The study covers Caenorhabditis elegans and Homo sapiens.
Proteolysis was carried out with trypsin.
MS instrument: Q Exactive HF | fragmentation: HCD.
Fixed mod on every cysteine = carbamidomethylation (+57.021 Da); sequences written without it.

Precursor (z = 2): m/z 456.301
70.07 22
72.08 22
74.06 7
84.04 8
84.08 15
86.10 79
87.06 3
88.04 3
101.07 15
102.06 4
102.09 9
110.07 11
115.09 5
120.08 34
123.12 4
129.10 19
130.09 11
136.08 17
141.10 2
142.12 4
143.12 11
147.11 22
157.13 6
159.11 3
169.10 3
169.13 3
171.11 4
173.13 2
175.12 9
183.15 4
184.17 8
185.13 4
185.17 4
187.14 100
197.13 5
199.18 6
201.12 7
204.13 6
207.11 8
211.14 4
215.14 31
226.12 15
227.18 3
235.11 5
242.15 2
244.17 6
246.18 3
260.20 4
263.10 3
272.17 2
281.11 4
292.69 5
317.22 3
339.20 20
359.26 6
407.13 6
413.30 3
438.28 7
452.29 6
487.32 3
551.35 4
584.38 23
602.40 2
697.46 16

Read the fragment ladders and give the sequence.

Taking the precursor at m/z 456.301 with its charge of 2+, we get a neutral mass of 910.587 Da.

Take water plus a proton (19.018) as the start and read the y series from the C-terminus:
y1 147.11: +128.09 = K
y2 246.18: +99.07 = V
y3 359.26: +113.08 = L/I
y4 487.32: +128.06 = Q
y5 584.38: +97.06 = P
y6 697.46: +113.08 = L/I
Going from the last y ion to the whole peptide (MH+): 214.13 = possibly L/I + T (order not shown)

So far the sequence reads <gap 214.13>LPQLVK, with masses in place of the unread parts. L stands for leucine or isoleucine, which have the same mass.

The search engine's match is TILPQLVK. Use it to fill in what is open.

214.13 Da is TI, whose residues add up to 214.132.
Total: 910.585 Da calculated, 910.587 Da from the precursor.

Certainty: near certain, 99%
Matched peaks:
a2 187.14
L/I immonium 86.10
b2 215.14
y5 584.38
P immonium 70.07
V immonium 72.08
y1 147.11
LPQ internal 339.20
y1-18 129.10
y6 697.46
PQ internal 226.12
K-17 immonium 84.08
Q immonium 101.07
y1-17 130.09
Q-17 immonium 84.04
a1 74.06
y4^2 244.17
ILPQ internal 452.29
IL-28 internal 199.18
y3 359.26
y5^2 292.69
b2-18 197.13
LP internal 211.14
LP-28 internal 183.15
IL internal 227.18
y4 487.32
y2 246.18
QL internal 242.15